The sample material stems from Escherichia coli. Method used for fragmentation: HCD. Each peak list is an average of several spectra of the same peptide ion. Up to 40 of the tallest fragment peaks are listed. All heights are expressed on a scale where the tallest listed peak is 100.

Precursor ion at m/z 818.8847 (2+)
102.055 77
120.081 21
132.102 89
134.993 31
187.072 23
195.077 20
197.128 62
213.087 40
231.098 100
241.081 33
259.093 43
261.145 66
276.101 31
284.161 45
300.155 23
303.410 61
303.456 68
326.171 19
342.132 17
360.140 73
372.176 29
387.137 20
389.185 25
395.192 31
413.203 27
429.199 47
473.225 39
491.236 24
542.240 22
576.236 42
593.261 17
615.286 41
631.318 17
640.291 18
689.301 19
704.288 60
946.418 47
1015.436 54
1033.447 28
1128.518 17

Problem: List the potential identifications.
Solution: ADLEM(+15.99)QIESLTEEL
Estimated probability: 0.99

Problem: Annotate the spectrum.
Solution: {"imm(E)": 102.055, "y1": 132.102, "b2": 187.072, "y2": 261.145, "b3": 300.155, "int(TEE-H2O)": 342.132, "int(TEE)": 360.140, "y3-H2O": 372.176, "int(M(+15.99)QI)": 389.185, "b4": 429.199, "y4-H2O": 473.225, "y4": 491.236, "b5": 576.236, "b6-CH4SO": 640.291, "b6": 704.288, "b8": 946.418, "b9-H2O": 1015.436, "b9": 1033.447, "b10-H2O": 1128.518}

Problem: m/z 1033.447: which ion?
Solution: Peak m/z 1033.447 -> b9: the first 9 residues (ADLEMQIES), charge 1+.

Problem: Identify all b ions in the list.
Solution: b2, b3, b4, b5, b6, b8 and b9.

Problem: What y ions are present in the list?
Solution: y1, y2 and y4.